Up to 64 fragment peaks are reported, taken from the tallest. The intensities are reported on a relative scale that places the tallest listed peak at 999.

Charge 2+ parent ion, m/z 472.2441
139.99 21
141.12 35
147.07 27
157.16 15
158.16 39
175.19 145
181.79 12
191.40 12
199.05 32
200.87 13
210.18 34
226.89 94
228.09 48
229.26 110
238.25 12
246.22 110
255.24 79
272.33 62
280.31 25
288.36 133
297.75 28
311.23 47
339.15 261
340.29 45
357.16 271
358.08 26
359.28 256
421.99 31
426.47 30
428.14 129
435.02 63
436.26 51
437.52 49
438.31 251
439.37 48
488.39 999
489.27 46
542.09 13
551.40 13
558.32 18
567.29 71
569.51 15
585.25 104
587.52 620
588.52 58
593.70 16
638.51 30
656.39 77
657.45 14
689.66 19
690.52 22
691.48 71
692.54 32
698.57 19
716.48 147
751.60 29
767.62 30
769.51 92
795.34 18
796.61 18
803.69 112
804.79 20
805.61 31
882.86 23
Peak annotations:
| m/z | ion |
|---|---|
| 175.19 | y1 +R |
| 288.36 | y2 +L |
| 359.28 | y3 +A |
| 488.39 | y4 +E |
| 587.52 | y5 +V |
| 716.48 | y6 +E |
| 803.69 | y7 +S |
| 141.12 | b2 +[Delta:H(2)C(2)]-GG |
| 357.16 | b4 +SE |
| 585.25 | b6 +VE |
| 656.39 | b7 +A |
| 769.51 | b8 +L |
| 158.16 | y1-NH3 |
| 210.18 | b3-H2O |
| 339.15 | b4-H2O |
| 438.31 | b5-H2O |
| 567.29 | b6-H2O |
| 638.51 | b7-H2O |
| 751.60 | b8-H2O |
| 358.08 | b4 isotope |
| 439.37 | b5-H2O isotope |
| 489.27 | y4 isotope |
| 588.52 | y5 isotope |
| 657.45 | b7 isotope |
| 804.79 | y7 isotope |
Matches:
1. [Delta:H(2)C(2)]-GGSEVEALR (0.85)
PTMs: an acetaldehyde adduct on the N-terminus
Mass error: -3.6 ppm
Bond coverage: 7 of 8
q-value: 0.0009
Protein: Small ribosomal subunit protein uS3 (rpsC, P21465)
Location: 79-87
Taxon: Bacillus subtilis

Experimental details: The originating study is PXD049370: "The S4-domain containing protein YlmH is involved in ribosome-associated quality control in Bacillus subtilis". Source species: Bacillus subtilis subsp. subtilis str. 168. Sample conditions: strain: 168; material: cells; medium: LB; extract: anti-FLAG affinity pull-down, in-gel tryptic digest. Enzymatic digestion was performed using trypsin. Spectrometer: Q Exactive Plus. Low-resolution MS/MS; allow 0.5 m/z on fragment masses.